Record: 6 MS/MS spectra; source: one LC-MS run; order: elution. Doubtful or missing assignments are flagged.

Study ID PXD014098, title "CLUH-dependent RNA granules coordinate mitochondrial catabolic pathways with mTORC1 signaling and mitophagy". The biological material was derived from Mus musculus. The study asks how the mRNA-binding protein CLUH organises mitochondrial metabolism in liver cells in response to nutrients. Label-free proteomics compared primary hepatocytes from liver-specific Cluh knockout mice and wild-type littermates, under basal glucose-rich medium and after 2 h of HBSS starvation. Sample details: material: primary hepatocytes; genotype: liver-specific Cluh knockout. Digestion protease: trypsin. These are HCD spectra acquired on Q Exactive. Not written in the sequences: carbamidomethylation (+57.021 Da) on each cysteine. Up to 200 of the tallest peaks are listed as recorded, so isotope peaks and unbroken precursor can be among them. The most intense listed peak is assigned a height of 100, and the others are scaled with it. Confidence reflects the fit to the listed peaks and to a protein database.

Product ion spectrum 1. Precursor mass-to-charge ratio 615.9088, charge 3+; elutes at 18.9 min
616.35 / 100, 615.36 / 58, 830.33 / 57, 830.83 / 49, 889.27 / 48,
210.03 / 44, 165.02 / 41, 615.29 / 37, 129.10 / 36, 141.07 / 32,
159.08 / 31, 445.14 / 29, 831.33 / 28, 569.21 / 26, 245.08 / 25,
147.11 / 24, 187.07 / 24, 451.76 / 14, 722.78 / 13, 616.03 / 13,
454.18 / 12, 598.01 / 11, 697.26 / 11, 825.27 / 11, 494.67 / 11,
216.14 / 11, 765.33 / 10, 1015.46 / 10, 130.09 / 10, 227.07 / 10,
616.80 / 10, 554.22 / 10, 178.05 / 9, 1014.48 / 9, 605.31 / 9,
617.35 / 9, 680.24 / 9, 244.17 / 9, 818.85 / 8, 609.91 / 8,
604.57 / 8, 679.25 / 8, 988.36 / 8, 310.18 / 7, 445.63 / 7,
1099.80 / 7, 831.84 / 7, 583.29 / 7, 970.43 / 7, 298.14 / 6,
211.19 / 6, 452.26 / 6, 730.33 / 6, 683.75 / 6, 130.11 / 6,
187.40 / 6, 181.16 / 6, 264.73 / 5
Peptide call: unassigned

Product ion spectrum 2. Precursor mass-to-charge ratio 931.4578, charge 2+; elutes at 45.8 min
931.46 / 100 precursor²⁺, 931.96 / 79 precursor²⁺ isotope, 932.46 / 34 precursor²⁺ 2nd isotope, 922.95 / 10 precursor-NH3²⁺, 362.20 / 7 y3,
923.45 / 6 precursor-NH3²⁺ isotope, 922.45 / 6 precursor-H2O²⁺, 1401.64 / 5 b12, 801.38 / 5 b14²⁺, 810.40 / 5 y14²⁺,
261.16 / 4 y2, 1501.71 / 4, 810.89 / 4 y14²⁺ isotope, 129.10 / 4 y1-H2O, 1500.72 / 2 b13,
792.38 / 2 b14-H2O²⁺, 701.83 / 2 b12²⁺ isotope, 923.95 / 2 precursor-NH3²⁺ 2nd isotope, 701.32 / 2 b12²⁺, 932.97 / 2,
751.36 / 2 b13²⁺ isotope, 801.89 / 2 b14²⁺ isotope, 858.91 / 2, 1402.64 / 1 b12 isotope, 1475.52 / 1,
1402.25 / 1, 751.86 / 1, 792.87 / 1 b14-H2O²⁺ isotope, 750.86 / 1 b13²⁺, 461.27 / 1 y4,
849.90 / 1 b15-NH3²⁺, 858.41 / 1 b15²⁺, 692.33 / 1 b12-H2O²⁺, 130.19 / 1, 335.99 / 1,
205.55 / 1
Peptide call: LEESHNRFSATEVTNK
Assignment confidence: 85%
Other possibilities: anything else (confidence 15%)
Modified residues: none; Order not fixed by the main ion series: L1-E2, E3-E12

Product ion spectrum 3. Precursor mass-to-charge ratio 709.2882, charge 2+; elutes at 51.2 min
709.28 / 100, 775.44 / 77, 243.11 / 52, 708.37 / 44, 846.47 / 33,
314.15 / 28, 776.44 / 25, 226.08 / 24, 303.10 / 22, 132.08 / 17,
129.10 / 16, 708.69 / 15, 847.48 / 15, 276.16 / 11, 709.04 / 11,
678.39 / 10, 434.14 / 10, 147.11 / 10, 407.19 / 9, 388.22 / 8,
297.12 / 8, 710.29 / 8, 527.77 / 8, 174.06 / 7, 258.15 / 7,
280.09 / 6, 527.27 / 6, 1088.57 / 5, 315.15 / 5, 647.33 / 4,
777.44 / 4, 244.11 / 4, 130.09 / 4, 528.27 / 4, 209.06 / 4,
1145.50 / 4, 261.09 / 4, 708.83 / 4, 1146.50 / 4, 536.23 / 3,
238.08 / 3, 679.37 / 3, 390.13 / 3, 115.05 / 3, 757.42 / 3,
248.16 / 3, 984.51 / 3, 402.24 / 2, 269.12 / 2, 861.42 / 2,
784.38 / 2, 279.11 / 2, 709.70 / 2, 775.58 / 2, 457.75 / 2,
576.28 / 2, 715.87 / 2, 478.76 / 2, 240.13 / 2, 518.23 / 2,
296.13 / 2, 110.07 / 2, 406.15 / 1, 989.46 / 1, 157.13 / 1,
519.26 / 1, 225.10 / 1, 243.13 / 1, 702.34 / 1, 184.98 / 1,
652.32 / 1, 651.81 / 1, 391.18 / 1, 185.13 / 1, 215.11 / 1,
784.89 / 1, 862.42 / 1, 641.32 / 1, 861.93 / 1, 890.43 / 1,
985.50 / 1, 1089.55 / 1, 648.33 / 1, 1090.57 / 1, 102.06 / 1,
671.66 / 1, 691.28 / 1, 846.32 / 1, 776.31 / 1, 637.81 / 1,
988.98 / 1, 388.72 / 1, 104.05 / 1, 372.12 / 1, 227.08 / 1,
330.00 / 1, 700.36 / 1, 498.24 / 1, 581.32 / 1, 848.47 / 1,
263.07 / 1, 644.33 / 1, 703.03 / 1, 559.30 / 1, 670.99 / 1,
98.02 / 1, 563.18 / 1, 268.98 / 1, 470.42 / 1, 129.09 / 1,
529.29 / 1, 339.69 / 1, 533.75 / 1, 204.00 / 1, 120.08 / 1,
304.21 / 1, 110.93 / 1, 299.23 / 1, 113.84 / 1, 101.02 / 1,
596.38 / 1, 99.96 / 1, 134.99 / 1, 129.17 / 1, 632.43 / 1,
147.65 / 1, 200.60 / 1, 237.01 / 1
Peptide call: not identified

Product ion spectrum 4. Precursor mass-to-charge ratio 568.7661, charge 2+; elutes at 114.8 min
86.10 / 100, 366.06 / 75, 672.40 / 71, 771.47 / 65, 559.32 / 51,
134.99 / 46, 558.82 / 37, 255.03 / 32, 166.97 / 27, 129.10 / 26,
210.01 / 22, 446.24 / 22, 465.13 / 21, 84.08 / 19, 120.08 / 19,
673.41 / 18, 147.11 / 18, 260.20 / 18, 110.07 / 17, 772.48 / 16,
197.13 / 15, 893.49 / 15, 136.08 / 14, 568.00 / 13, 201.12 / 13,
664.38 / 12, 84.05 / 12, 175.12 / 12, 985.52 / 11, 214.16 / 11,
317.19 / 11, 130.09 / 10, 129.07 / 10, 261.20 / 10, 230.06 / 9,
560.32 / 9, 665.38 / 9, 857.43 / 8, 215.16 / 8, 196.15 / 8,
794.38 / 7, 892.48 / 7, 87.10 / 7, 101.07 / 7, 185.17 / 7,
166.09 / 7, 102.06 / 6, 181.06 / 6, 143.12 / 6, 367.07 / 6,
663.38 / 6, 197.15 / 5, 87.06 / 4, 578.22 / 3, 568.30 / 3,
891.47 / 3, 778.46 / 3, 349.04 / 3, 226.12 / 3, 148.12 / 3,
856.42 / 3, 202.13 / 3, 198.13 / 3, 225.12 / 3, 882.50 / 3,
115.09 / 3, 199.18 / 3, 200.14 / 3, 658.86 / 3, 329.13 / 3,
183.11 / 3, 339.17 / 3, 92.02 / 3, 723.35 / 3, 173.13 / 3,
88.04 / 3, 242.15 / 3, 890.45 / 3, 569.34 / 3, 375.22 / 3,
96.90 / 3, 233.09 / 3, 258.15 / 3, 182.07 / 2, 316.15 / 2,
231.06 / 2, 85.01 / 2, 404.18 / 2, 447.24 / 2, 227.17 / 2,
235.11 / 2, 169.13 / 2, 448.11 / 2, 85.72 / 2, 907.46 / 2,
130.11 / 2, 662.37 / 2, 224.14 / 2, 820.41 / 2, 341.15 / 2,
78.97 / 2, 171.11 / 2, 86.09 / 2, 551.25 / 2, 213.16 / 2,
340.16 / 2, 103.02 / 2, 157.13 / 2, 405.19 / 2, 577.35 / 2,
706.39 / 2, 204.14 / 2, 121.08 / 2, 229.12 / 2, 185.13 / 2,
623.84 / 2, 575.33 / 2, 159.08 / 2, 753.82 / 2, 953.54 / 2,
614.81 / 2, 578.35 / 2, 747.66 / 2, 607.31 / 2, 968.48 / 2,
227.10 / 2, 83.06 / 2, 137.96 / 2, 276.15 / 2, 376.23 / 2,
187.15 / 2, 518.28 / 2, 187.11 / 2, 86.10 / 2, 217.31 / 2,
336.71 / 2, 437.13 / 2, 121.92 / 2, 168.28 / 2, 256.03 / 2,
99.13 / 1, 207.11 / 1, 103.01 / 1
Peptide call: none found

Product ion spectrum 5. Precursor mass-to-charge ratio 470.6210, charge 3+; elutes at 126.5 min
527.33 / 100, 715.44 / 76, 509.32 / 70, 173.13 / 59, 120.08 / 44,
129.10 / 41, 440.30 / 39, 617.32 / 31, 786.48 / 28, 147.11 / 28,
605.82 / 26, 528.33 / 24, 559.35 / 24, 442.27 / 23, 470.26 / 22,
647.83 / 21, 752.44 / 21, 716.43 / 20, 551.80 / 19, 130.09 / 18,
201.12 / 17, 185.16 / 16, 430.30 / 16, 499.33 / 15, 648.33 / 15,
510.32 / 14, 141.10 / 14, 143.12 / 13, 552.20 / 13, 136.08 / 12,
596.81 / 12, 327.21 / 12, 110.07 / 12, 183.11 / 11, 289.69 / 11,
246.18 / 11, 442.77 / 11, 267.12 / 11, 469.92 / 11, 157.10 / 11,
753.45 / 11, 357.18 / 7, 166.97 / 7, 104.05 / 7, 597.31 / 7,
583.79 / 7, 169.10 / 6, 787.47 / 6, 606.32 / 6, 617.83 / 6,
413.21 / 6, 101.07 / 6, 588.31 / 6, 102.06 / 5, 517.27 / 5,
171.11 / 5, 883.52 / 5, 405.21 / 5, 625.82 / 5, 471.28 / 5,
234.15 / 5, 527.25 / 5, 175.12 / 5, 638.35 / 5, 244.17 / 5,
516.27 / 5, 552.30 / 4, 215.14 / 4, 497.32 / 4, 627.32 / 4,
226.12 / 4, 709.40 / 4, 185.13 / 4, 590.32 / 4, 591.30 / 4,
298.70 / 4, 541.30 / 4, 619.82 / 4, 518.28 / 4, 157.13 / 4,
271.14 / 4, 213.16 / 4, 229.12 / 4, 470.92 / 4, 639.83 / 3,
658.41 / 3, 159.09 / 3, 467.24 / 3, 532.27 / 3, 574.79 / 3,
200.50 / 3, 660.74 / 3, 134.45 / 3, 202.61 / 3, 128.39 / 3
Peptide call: no peptide assigned

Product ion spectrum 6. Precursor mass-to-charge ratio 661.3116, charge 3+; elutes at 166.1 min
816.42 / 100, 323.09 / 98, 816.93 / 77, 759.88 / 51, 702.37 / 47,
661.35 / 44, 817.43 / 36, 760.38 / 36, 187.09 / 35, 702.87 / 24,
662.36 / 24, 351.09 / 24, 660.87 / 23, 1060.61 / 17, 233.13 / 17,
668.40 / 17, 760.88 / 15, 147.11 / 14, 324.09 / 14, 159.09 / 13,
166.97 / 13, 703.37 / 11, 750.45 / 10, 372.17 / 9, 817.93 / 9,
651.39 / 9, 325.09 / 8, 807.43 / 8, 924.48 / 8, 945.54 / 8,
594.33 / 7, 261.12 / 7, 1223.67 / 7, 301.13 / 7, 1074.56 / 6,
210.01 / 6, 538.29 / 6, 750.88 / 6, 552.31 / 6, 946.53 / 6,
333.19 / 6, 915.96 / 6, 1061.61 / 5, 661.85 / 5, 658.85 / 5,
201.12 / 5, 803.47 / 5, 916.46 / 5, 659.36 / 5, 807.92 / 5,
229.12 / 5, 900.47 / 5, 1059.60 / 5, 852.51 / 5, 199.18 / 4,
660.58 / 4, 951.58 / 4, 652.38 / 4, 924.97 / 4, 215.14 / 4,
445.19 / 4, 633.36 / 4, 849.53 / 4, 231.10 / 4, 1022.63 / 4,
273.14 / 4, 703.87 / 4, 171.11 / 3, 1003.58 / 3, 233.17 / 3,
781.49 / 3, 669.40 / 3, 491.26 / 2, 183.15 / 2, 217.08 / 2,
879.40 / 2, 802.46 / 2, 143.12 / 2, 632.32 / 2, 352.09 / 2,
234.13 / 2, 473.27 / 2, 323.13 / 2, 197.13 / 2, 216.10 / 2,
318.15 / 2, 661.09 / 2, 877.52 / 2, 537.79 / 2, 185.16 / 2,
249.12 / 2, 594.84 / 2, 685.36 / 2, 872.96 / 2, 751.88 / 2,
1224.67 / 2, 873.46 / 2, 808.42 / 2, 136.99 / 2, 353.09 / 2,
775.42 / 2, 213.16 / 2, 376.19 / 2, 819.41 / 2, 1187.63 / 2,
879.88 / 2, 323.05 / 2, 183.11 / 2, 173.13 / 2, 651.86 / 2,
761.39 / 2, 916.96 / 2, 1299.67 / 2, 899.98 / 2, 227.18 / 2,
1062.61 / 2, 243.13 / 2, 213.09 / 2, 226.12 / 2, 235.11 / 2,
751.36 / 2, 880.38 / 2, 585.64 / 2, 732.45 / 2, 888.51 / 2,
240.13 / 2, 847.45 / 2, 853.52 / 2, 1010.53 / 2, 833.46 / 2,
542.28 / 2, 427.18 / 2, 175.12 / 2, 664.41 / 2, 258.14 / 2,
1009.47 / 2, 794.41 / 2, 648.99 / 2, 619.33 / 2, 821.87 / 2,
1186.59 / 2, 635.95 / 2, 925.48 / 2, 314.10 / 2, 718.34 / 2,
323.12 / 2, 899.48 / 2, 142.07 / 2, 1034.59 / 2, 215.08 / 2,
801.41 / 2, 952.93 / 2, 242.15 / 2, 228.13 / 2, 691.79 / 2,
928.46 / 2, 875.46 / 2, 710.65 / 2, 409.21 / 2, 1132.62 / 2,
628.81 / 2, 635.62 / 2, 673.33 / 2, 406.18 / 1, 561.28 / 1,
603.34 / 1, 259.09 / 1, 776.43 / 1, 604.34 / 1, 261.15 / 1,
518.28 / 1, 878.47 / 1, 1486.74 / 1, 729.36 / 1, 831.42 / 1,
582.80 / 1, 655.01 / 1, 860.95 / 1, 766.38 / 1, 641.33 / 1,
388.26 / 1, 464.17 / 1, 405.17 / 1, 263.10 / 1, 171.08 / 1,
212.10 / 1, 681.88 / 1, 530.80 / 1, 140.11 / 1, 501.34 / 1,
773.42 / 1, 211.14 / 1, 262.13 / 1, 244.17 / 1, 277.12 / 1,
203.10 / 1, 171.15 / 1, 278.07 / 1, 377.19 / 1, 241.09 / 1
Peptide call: unknown